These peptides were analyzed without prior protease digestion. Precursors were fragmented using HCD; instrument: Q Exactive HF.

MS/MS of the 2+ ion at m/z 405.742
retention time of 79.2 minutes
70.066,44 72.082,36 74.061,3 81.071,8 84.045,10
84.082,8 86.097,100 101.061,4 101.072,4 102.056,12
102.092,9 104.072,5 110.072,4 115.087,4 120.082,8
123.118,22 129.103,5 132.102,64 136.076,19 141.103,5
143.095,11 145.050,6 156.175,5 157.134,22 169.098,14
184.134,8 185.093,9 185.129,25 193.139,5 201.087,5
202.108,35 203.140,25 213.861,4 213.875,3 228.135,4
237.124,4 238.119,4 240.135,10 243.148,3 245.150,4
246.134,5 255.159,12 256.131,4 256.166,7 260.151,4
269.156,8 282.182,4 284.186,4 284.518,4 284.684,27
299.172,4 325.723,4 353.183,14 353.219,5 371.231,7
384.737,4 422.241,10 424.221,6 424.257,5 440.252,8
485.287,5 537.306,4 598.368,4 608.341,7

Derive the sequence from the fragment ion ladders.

From precursor m/z 405.742 and charge 2+, the neutral mass comes to 809.469 Da.

y series read C-terminus first; origin at water plus a proton (19.018):
y1 132.102: +113.084 = L/I
y2 203.140: +71.038 = A
y4 371.231: +168.091 = a gap consistent with A + P
Last y ion to MH+: 439.25 = a gap (residues unknown)

b series | from N-terminus | start H+ (1.007):
b2 169.098: +168.091 = a gap consistent with A + P
b3 240.135: +71.037 = A
b4 353.219: +113.084 = L/I
b5 440.252: +87.033 = S
b6 537.306: +97.054 = P
b7 608.341: +71.035 = A
Final b -> MH+ less water: 184.13 = a gap consistent with A + L/I

These singly charged ions give only part of the sequence: <168.091>ALSPAAL. Leu and Ile weigh the same, so both are written L.

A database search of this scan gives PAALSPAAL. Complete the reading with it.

PA accounts for the 168.091 gap (calc. 168.090).
Whole peptide: calculated 809.465 Da, measured 809.469.

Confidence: 0.99
Fragment annotation:
70.066	immonium P
86.097	immonium L/I
132.102	y1
141.103	a2
169.098	b2
185.093	int SP
185.129	y2-H2O
203.140	y2
238.119	int SPA-H2O
240.135	b3
256.131	int SPA
256.166	y3-H2O
353.219	b4
371.231	y4
422.241	b5-H2O
440.252	b5
537.306	b6
608.341	b7